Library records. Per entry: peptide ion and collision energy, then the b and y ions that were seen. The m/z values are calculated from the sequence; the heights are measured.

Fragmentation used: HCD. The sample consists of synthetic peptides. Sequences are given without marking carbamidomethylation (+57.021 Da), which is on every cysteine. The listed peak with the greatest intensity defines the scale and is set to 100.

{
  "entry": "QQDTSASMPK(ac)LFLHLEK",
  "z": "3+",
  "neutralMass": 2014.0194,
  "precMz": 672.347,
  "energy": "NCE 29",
  "masses": [147.113,257.124,276.155,389.239,526.298,535.324,583.850,631.268,639.382,649.370,692.886,718.300,728.405,771.921,786.451,822.445,849.341,879.958,899.535,1069.641,1166.693,1297.734,1384.766],
  "heights": [7,5,7,6,12,1,100,1,8,11,9,4,11,12,20,5,2,8,18,6,51,4,3],
  "label": ["y1+","b2+","y2+","y3+","y4+","y8++","y9++","b6+","y5+","y10++","y11++","b7+","y12++","y13++","y6+","y14++","b8+","y15++","y7+","y8+","y9+","y10+","y11+"]
}

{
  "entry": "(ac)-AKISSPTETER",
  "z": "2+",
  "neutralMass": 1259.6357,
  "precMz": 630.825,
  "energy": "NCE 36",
  "masses": [175.119,242.150,304.162,355.234,366.680,405.209,442.266,529.298,534.252,574.301,635.299,732.352,819.384,906.416,1019.500],
  "heights": [22,22,3,28,2,12,4,1,2,4,2,31,24,100,36],
  "label": ["y1+","b2+","y2+","b3+","y6++","y3+","b4+","b5+","y4+","y10++","y5+","y6+","y7+","y8+","y9+"]
}

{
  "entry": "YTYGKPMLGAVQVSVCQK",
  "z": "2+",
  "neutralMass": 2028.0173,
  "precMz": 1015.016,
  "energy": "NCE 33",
  "masses": [147.113,265.118,275.171,428.182,435.202,485.203,534.270,613.298,621.302,708.871,720.371,772.918,801.429,841.391,848.429,882.960,947.498,954.475,1018.535,1075.556,1181.602,1188.641,1416.734],
  "heights": [4,35,12,3,46,16,15,13,48,5,15,5,3,6,21,5,15,6,4,33,6,13,100],
  "label": ["y1+","b2+","y2+","b3+","y3+","b4+","y4+","b5+","y5+","y13++","y6+","y14++","y15++","b7+","y7+","y16++","y8+","b8+","y9+","y10+","b11+","y11+","y13+"]
}

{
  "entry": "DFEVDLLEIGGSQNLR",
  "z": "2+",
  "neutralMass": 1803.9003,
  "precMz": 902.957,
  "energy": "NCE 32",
  "masses": [175.119,263.103,288.203,392.145,402.246,491.214,530.305,606.241,617.337,674.358,719.325,731.379,832.409,844.464,961.451,973.506,1086.590,1199.674,1314.701,1413.770],
  "heights": [15,41,7,52,7,15,5,17,10,29,18,100,8,57,6,75,49,18,32,7],
  "label": ["y1+","b2+","y2+","b3+","y3+","b4+","y4+","b5+","y5+","y6+","b6+","y7+","b7+","y8+","b8+","y9+","y10+","y11+","y12+","y13+"]
}

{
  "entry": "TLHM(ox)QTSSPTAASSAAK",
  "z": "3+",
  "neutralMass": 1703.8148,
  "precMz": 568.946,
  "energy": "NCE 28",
  "masses": [147.113,215.139,218.150,289.187,303.166,352.198,364.673,376.219,402.217,408.189,445.733,451.705,463.251,499.233,500.232,534.288,550.756,586.274,605.325,627.292,706.373,728.340,802.391,803.426,815.372,890.458,902.404,977.490],
  "heights": [5,2,3,2,2,6,9,3,100,4,10,5,15,4,2,33,3,3,43,7,35,11,3,64,10,14,25,6],
  "label": ["y1+","b2+","y2+","y3+","y7++","b3+","b6++","y4+","y9++","b7++","y10++","b8++","y5+","b4+","b9++","y6+","b10++","b11++","y7+","b5+","y8+","b6+","y16++","y9+","b7+","y10+","b8+","y11+"]
}

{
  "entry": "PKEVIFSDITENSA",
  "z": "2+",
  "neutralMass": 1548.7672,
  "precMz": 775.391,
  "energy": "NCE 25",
  "masses": [177.087,226.155,291.130,454.266,521.220,567.350,630.330,687.351,714.419,730.867,801.451,916.477,983.432,1029.562,1130.609,1259.652,1373.695],
  "heights": [42,15,29,35,41,80,16,100,60,81,18,27,22,57,22,39,14],
  "label": ["y2+","b2+","y3+","b4+","y5+","b5+","b11++","b12++","b6+","b13++","b7+","b8+","y9+","b9+","b10+","b11+","b12+"]
}

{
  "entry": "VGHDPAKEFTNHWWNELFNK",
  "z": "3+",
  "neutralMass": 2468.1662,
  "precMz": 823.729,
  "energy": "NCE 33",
  "masses": [147.113,261.156,294.156,408.224,409.183,521.308,577.273,650.351,667.318,694.331,760.357,764.394,818.389,910.419,950.473,974.940,981.479,982.476,1031.002,1136.552,1387.654],
  "heights": [30,61,42,45,100,14,5,5,16,4,15,19,21,6,33,22,5,5,19,21,5],
  "label": ["y1+","y2+","b3+","y3+","b4+","y4+","b6+","y5+","b12++","y10++","b13++","y6+","y12++","b15++","y7+","b16++","b9+","y15++","y16++","y8+","y10+"]
}

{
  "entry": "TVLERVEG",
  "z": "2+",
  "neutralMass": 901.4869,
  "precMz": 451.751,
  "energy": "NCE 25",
  "masses": [201.123,314.207,351.693,401.227,414.235,460.251,589.294,599.351,698.420,702.378,801.446],
  "heights": [30,2,5,1,1,2,13,1,2,100,3],
  "label": ["b2+","b3+","y6++","y7++","b7++","y4+","y5+","b5+","b6+","y6+","y7+"]
}

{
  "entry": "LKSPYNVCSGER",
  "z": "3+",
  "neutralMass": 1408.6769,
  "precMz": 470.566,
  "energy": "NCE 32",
  "masses": [175.119,224.611,242.186,304.162,304.626,329.218,352.192,354.161,361.183,401.727,448.215,541.240,584.756,589.334,608.246,618.290,648.804,703.377,707.314,802.446,821.357,984.420,1081.473],
  "heights": [13,1,8,3,6,4,3,2,17,2,69,4,1,4,100,2,3,16,21,4,10,4,2],
  "label": ["y1+","y4++","b2+","y2+","y5++","b3+","b6++","y6++","y3+","b7++","y4+","y9++","y10++","b5+","y5+","b11++","y11++","b6+","y6+","b7+","y7+","y8+","y9+"]
}

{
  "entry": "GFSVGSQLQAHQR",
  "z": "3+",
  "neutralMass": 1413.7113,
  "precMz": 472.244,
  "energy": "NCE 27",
  "masses": [175.119,205.097,292.129,303.178,376.712,440.236,440.741,484.257,511.274,512.768,562.302,605.818,639.332,752.416,880.475,967.507,1024.528],
  "heights": [4,18,9,7,3,10,5,13,16,100,26,70,21,12,3,1,8],
  "label": ["y1+","b2+","b3+","y2+","y6++","y3+","y7++","y8++","y4+","y9++","y10++","y11++","y5+","y6+","y7+","y8+","y9+"]
}

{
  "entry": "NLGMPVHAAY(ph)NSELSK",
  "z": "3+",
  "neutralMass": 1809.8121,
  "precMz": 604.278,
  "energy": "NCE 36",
  "masses": [147.113,228.134,234.145,285.156,347.229,476.271,563.304,600.258,698.319,792.350,920.376,991.413,1062.450,1199.509],
  "heights": [73,63,71,27,28,13,7,100,38,7,16,38,55,23],
  "label": ["y1+","b2+","y2+","b3+","y3+","y4+","y5+","y10++","y12++","y14++","y7+","y8+","y9+","y10+"]
}

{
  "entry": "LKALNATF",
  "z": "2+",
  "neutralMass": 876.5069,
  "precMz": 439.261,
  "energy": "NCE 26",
  "masses": [166.086,242.186,267.134,306.197,313.223,338.171,356.721,426.307,452.214,540.350,611.388,636.335,712.435,764.430],
  "heights": [100,11,33,5,5,2,8,7,3,6,32,2,39,9],
  "label": ["y1+","b2+","y2+","b6++","b3+","y3+","b7++","b4+","y4+","b5+","b6+","y6+","b7+","y7+"]
}